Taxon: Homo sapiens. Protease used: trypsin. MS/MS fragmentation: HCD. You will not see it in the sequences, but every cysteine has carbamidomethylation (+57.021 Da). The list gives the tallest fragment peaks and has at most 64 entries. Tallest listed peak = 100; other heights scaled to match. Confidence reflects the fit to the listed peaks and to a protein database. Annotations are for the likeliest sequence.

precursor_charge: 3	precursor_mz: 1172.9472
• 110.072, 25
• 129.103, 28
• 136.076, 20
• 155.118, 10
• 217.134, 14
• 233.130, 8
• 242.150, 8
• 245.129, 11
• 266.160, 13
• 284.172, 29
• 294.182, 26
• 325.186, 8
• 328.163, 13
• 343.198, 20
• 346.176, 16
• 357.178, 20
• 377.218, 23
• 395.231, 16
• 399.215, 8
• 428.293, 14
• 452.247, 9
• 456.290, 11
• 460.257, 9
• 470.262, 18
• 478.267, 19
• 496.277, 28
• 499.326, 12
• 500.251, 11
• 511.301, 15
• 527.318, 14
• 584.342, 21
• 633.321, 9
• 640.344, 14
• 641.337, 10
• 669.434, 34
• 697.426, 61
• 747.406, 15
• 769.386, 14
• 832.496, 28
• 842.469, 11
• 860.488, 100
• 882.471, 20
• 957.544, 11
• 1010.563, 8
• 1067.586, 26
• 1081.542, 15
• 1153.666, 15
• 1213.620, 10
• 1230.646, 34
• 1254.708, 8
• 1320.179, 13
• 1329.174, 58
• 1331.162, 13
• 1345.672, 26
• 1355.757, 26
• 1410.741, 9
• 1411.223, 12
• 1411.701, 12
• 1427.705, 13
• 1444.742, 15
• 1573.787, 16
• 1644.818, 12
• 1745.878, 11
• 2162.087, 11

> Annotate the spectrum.
110.072 = immonium H | 129.103 = y1-H2O | 136.076 = immonium Y | 217.134 = int PF-CO | 242.150 = int IAG | 245.129 = int PF | 266.160 = y2-H2O | 284.172 = y2 | 294.182 = int PPV | 325.186 = b3-H2O | 328.163 = int TPF-H2O | 343.198 = b3 | 346.176 = int TPF | 357.178 = int ENL | 395.231 = int PPVT | 496.277 = int PPVTT | 499.326 = a5 | 511.301 = y4 | 527.318 = b5 | 584.342 = b6 | 640.344 = y5 | 669.434 = a7 | 697.426 = b7 | 769.386 = y6 | 832.496 = a8 | 842.469 = b8-H2O | 860.488 = b8 | 882.471 = y7 | 957.544 = b9 | 1010.563 = y8 | 1067.586 = y9 | 1081.542 = y19++ | 1153.666 = b11 | 1213.620 = y10-NH3 | 1230.646 = y10 | 1254.708 = b12 | 1320.179 = y24-H2O++ | 1329.174 = y24++ | 1345.672 = y11 | 1355.757 = b13 | 1427.705 = y12-NH3 | 1444.742 = y12 | 1573.787 = y13 | 1644.818 = y14 | 1745.878 = y15 | 2162.087 = y19

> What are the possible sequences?
KVDIAGIYPPVTTPFTATAEVDYGKLEENLHK
Probability: 0.99